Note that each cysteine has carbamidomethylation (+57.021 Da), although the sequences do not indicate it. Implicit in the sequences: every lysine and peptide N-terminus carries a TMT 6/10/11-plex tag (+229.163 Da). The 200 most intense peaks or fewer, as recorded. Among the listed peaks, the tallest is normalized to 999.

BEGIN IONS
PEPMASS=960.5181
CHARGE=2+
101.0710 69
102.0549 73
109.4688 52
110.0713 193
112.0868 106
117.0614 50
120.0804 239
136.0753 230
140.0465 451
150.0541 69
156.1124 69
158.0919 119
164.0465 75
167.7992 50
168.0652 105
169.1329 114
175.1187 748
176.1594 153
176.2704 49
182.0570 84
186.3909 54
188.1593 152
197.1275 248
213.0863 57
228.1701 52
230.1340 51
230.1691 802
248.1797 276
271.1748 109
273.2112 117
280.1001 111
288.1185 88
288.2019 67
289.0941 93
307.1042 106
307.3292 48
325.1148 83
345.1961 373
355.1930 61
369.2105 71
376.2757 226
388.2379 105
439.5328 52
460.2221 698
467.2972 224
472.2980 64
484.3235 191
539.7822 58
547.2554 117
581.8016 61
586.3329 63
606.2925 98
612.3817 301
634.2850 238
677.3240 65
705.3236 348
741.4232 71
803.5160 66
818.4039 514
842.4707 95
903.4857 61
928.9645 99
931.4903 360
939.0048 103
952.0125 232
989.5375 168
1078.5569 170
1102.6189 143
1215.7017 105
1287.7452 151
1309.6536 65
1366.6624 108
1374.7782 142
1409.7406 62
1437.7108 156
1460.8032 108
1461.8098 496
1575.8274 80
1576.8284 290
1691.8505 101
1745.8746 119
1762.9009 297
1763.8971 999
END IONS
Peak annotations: [(175.1187, "y1"), (288.2019, "y2"), (484.3235, "y4"), (612.3817, "y6"), (741.4232, "y7"), (842.4707, "y8"), (989.5375, "y9"), (1102.6189, "y10"), (1215.7017, "y11"), (1460.8032, "y14"), (1575.8274, "y15"), (345.1961, "b1"), (460.2221, "b2"), (547.2554, "b3"), (634.2850, "b4"), (705.3236, "b5"), (818.4039, "b6"), (931.4903, "b7"), (1078.5569, "b8"), (158.0919, "y1-NH3"), (271.1748, "y2-NH3"), (467.2972, "y4-NH3"), (606.2925, "a4"), (677.3240, "a5"), (169.1329, "internal PV-CO"), (197.1275, "internal PV"), (288.1185, "internal TEG"), (102.0549, "imm(E)"), (112.0868, "imm(R-NH3)"), (120.0804, "imm(F)"), (230.1691, "tag ion")]
Proposed sequence: DDSSALLFTEGAPVLR
Estimated confidence: confident, 99%
Competing matches: none in contention
Modified residues: only the fixed ones
Calculated monoisotopic mass: 1919.0203 Da
Matched intensity: 50%
Cleavages seen: 13 of 15
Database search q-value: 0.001
Protein: WD repeat-containing protein 48 homolog (NEMVEDRAFT_v1g185249, A7S3I9)
Residues: 285-300
Stretches of unproven order: G11-A12, P13-V14

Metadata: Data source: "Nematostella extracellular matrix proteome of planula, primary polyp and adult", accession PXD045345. Taxon: Nematostella vectensis. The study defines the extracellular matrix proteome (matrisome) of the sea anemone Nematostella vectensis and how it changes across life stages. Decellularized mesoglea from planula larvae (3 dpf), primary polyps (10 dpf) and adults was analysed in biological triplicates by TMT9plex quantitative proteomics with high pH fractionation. Conditions of this sample: material: decellularized mesoglea (extracellular matrix). Enzyme used for proteolysis: trypsin. Data acquired on Q Exactive.